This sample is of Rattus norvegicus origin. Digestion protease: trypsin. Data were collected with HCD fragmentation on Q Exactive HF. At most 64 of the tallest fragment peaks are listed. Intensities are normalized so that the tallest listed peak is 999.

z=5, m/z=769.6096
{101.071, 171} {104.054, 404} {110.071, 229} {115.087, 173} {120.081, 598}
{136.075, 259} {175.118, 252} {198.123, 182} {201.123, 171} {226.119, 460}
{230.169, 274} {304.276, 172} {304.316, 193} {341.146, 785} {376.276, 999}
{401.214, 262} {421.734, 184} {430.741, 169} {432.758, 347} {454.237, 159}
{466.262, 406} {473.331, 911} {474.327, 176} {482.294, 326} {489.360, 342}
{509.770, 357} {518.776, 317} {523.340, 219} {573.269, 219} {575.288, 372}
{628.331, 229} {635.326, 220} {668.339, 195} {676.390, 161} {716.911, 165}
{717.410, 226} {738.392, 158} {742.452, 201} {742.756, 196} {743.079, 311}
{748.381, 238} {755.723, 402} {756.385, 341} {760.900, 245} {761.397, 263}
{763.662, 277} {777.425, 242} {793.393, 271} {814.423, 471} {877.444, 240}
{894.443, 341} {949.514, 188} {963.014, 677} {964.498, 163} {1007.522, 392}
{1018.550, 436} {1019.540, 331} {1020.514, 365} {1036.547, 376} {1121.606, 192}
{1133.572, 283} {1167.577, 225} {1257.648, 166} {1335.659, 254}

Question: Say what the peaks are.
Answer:
mz,ion
175.118,y1 +R
401.214,y3 +PE
635.326,y5 +PH
793.393,y7 +GT
894.443,y8 +T
1007.522,y9 +L
1257.648,y11 +HL
814.423,y14 2+ +PC[Carbamidomethyl]I
963.014,y17 2+ +PSL
1020.514,y18 2+ +D
755.723,y20 3+ +PQ
676.390,b4
777.425,b5 +T
949.514,b7 +TA
1036.547,b8 +S
1167.577,b9 +M
1018.550,b8-H2O
1335.659,b11-H2O
341.146,int PQD
668.339,int PSLPC[Carbamidomethyl]I
101.071,imm(Q)
104.054,imm(M)
110.071,imm(H)
120.081,imm(F)
230.169,tag ion

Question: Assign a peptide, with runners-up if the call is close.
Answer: [TMT6plex]-GEFLTTASMVSILPQDPSLPC[Carbamidomethyl]IHLLTGTPHPER - 0.99